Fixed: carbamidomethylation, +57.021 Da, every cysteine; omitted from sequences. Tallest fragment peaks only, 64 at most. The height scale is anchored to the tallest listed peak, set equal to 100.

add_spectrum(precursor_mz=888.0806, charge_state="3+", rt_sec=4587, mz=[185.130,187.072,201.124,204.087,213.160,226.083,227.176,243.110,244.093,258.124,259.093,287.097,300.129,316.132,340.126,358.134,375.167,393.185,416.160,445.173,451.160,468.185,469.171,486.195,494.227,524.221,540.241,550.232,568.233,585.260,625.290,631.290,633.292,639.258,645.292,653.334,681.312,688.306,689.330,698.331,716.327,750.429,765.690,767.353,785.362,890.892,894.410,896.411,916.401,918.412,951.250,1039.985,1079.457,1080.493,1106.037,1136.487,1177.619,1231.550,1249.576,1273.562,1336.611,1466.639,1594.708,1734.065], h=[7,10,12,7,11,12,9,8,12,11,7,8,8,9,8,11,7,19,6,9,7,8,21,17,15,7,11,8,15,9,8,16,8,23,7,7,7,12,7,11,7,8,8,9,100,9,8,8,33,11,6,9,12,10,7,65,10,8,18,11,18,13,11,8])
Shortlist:
1) ADGNQVILAWEESIGYMPGHTMDK (confident)
Mods: none
Elemental formula: C116H176N30O38S2
Theoretical neutral mass: 2661.2203 Da
Mass error: -0.1 ppm
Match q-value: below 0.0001
Precursor neutral mass: 2661.220 Da
Residues the ladder does not order: A1-D2, I7-A9, M22-K24
Peak identities:
y3 393.185
y4 494.227
y5 631.290
y6 688.306
y7 785.362
y8 916.401
y9 1079.457
y9++ 540.241
y10 1136.487
y11 1249.576
y11++ 625.290
y12 1336.611
y14 1594.708
y15++ 890.892
b2 187.072
b3 244.093
b4 358.134
b5 486.195
b6 585.260
y3-H2O 375.167
y7-H2O 767.353
y11-H2O 1231.550
y19-NH3++ 1080.493
b3-H2O 226.083
b4-H2O 340.126
b5-H2O 468.185
b5-NH3 469.171
b6-NH3 568.233
b7-NH3 681.312
internal-LA 185.130
internal-SI 201.124
internal-VI 213.160
internal-IL 227.176
internal-NQ 243.110
internal-AW 258.124
internal-EE 259.093
internal-DGN 287.097
internal-GNQ 300.129
internal-WE 316.132
internal-WEE 445.173
internal-PGHTMD 639.258

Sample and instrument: Proteolysis was carried out with trypsin. Precursor fragmentation: HCD.